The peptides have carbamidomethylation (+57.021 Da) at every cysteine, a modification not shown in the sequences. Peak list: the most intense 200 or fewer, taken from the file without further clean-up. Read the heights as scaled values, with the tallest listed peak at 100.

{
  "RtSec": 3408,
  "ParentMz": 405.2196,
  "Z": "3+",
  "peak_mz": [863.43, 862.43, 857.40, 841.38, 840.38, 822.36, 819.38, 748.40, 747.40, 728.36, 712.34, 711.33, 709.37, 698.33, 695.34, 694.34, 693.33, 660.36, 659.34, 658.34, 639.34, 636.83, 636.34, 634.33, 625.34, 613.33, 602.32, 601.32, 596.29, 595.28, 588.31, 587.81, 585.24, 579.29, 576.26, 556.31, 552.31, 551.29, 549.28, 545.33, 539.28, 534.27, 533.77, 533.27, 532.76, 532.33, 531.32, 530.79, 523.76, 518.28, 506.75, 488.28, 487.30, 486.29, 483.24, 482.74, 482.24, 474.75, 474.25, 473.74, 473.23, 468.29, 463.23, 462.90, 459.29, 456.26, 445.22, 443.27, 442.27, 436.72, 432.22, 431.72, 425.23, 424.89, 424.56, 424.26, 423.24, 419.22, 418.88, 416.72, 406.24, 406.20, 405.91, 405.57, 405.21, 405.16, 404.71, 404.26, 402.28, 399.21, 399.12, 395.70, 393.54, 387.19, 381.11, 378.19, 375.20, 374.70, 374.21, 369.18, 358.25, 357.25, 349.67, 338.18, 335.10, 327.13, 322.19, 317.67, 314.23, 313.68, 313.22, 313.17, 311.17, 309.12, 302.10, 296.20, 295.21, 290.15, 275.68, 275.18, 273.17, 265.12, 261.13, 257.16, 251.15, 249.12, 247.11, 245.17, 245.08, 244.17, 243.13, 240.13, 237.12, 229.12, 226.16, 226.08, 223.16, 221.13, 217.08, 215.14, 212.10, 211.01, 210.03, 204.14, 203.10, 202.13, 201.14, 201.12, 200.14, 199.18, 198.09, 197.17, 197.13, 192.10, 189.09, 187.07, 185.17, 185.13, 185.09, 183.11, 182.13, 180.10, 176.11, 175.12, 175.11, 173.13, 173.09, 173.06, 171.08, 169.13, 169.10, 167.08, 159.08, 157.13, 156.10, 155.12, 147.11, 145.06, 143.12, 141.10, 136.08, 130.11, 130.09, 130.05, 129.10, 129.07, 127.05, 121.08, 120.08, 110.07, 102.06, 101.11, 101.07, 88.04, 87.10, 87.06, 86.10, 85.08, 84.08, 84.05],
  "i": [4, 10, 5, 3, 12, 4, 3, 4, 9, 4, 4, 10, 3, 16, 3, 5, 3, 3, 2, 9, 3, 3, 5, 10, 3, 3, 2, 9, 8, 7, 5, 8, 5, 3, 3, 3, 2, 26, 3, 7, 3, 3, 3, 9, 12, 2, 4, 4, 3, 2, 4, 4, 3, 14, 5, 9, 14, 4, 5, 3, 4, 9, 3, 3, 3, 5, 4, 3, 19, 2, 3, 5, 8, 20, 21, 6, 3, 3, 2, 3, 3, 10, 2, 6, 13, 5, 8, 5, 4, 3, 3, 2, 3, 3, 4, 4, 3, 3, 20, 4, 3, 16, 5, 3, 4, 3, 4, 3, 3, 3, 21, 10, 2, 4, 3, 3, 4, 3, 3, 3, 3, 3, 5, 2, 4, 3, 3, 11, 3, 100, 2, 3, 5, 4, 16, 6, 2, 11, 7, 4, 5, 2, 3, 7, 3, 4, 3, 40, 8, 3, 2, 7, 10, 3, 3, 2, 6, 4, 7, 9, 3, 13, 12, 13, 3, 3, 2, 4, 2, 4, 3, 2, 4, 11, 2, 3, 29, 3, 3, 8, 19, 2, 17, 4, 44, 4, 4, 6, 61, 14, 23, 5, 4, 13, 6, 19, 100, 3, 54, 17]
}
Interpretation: KAIENGDEIPK (confidence 0.99)
Explained intensity: 42%
Bond coverage: 9 of 10
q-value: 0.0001
Source protein: 5'-3' exoribonuclease 1 (XRN1, P22147)
Residues: 114-124
Protein's organism: Saccharomyces cerevisiae
Neutral mass: 1212.637 Da
Marked peaks: 84.05 E-H2O immonium, 84.08 K-NH3 immonium, 85.08 K-NH3 immonium isotope, 86.10 L/I immonium, 87.06 N immonium, 87.10 L/I immonium isotope, 88.04 D immonium, 101.11 a1, 102.06 E immonium, 129.10 y1-H2O, 130.09 y1-NH3, 130.11 y1-H2O isotope, 147.11 y1, 182.13 b2-H2O, 183.11 b2-NH3, 200.14 b2, 201.14 b2 isotope, 226.16 y2-H2O, 244.17 y2, 245.17 y2 isotope, 295.21 b3-H2O, 296.20 b3-NH3, 302.10 internal GDE, 313.22 b3, 314.23 b3 isotope, 357.25 y3, 358.25 y3 isotope, 399.21 p-H2O 3+, 424.26 b4-H2O, 442.27 b4, 443.27 b4 isotope, 486.29 y4, 487.30 y4 isotope, 539.28 b5-NH3, 556.31 b5, 601.32 y5, 602.32 y5 isotope, 613.33 b6, 658.34 y6, 659.34 y6 isotope, 711.33 b7-NH3, 712.34 b7-NH3 isotope, 728.36 b7, 840.38 b8-NH3, 841.38 b8-NH3 isotope, 857.40 b8
Looks chimeric with: FTTDSEEKVR, 3+, precursor 404.53. Ions: 175.12 y1, 249.12 b2, 402.28 y3, 660.36 y5, 747.40 y6, 862.43 y7

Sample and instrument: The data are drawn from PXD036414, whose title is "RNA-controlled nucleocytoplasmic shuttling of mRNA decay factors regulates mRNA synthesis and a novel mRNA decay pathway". The sample under study is from Saccharomyces cerevisiae. Digest: trypsin. The fragmentation method was HCD, and the measurements were made on Q Exactive.